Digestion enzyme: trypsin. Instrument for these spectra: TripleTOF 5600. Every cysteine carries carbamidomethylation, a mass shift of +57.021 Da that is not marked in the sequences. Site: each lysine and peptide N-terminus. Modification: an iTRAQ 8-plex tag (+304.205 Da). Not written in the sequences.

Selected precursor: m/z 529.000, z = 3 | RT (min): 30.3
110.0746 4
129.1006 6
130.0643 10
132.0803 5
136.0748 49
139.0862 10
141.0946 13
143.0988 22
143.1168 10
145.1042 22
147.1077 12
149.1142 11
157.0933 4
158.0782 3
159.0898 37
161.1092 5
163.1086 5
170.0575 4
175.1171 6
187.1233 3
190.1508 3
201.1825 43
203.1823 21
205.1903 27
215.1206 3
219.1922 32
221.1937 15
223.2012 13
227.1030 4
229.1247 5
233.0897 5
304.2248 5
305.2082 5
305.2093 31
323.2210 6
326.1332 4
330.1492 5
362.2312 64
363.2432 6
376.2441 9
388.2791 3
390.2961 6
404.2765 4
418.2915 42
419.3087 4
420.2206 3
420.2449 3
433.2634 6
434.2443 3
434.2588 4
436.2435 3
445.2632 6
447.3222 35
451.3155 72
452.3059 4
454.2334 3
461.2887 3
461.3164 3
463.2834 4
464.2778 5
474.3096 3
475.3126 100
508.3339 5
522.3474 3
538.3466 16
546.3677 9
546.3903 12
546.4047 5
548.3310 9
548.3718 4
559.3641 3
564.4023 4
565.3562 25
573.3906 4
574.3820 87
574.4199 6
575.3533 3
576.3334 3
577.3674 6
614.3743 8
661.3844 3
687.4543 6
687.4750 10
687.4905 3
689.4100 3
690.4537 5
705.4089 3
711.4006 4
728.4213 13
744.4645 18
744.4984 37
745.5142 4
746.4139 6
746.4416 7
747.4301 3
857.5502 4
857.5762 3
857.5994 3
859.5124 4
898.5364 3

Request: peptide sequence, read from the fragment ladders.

Precursor neutral mass is 1583.978 Da (m/z 529.000, charge state 3+).

y series (read from the C-terminus; start 19.018, water plus a proton):
y1 451.3155: +432.2977 = K(+304.21)
y2 565.3562: +114.0407 = N
y3 728.4213: +163.0651 = Y
y5 898.5364: +170.1151 = possibly A + V, or G + L/I
Subtract the last y ion from the whole peptide (MH+): 686.45 = an unread stretch

Starting from a proton (1.007), the b series reads from the N-terminus:
b1 362.2312: +361.2239 = G with the terminal +304.21
b2 475.3126: +113.0814 = L/I
b3 574.3820: +99.0694 = V
b4 687.4750: +113.0930 = L/I
b5 744.4984: +57.0234 = G
b6 857.5762: +113.0778 = L/I
Going from the last b ion to the whole peptide (MH+ minus water): 709.40 = an unread stretch

Calculated mass 1583.986 Da; matched peptide GLVLGIYNK. Caveat: nothing in these steps tells L from I.

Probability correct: 99%
Interpreted peaks: 475.3126 (b2), 574.3820 (b3), 451.3155 (y1), 362.2312 (b1), 136.0748 (immonium Y), 744.4984 (b5), 447.3222 (a2), 305.2093 (cleaved tag), 565.3562 (y2), 728.4213 (y3), 546.3903 (a3), 687.4750 (b4), 548.3310 (y2-NH3), 711.4006 (y3-NH3), 857.5762 (b6), 898.5364 (y5)